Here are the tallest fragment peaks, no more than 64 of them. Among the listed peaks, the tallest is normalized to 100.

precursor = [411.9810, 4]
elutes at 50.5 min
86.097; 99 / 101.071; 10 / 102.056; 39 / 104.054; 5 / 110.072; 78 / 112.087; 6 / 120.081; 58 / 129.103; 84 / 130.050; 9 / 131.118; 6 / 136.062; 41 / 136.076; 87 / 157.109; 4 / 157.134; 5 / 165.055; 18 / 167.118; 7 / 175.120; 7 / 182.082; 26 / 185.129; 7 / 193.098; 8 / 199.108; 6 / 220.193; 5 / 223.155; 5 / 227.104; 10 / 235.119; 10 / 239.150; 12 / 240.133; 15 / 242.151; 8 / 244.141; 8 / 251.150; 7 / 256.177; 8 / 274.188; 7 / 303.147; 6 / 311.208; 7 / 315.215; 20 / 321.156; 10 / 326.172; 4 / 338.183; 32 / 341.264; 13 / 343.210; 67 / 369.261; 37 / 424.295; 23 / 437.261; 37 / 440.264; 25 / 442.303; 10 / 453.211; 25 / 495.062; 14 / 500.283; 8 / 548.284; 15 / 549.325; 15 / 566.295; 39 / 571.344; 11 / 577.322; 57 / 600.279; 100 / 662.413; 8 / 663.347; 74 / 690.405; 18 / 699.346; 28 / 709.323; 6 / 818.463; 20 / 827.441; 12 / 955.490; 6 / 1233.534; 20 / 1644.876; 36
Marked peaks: 600.279 y4 | 86.097 imm L/I | 136.076 imm Y | 110.072 imm H | 343.210 b3 | 120.081 imm F | 577.322 b5 | 338.183 y2 | 699.346 y5 | 182.082 y1 | 453.211 y3 | 440.264 b4 | 315.215 a3 | 818.463 b7 | 690.405 b6 | 549.325 a5 | 827.441 y6 | 101.071 imm Q | 321.156 y2-NH3 | 235.119 PH internal | 244.141 b2 | 662.413 a6 | 242.151 LQ internal | 251.150 HL internal | 112.087 imm R-NH3 | 223.155 HL-CO internal
Candidate peptides: {"RSVPHLQKVFDRY": "99%"}
Calculated monoisotopic mass: 1643.8896 Da
Cleavages seen: 11 of 12
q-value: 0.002
Order not fixed by the main ion series: R1-S2

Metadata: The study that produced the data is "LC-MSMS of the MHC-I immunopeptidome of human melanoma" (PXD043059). Species sampled: Homo sapiens. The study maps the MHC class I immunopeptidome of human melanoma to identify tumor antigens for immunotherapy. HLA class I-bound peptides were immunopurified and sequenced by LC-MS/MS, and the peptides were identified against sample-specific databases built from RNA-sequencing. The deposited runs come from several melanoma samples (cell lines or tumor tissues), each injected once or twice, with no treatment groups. Experimental condition: extract: MHC class I immunoprecipitated peptides. Digestion: none; peptides measured without protease treatment. Spectrometer: orbitrap.